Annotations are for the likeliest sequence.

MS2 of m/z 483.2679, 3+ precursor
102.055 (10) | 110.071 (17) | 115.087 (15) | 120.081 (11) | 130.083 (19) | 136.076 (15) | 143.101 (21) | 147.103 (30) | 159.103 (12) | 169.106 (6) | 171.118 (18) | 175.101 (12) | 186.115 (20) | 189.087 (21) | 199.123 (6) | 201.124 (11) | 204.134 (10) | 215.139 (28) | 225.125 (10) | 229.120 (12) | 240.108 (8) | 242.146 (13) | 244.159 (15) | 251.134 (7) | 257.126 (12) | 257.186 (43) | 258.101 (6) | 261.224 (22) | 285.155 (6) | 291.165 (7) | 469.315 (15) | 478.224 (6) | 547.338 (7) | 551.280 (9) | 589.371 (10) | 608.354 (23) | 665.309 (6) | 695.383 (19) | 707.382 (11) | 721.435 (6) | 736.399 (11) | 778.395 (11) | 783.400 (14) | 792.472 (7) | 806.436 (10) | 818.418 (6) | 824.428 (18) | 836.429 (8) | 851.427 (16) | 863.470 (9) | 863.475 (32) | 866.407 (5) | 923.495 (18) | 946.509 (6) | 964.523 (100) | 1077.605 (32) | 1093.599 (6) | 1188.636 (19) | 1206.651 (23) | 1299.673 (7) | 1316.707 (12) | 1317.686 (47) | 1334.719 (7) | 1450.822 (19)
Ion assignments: 204.134 -> y2, 291.165 -> y3, 551.280 -> y5, 707.382 -> y6, 863.475 -> y8, 964.523 -> y9, 1077.605 -> y10, 1206.651 -> y11, 1334.719 -> y12, 242.146 -> b2, 946.509 -> y9-H2O, 1188.636 -> y11-H2O, 1316.707 -> y12-H2O, 1317.686 -> y12-NH3, 225.125 -> b2-NH3, 102.055 -> Imm-E, 136.076 -> Imm-Y
Best match: IQEITGVRPYSGK
Assignment confidence: 0.99
Theoretical neutral mass: 1446.7831 Da | Mass error: -0.8 ppm | Share of listed intensity explained: 36% | Bonds covered: 9 of 12 | Measured neutral mass: 1446.782 Da | Residues the ladder does not order: G6-V7, P9-Y10, G12-K13
Likely co-fragmented peptide: AANVAVVESPGHLGK (3+), giving 257.126 -> b3, 608.354 -> y6, 695.383 -> y7, 824.428 -> y8, 923.495 -> y9, 1093.599 -> y11

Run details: For digestion, trypsin was used.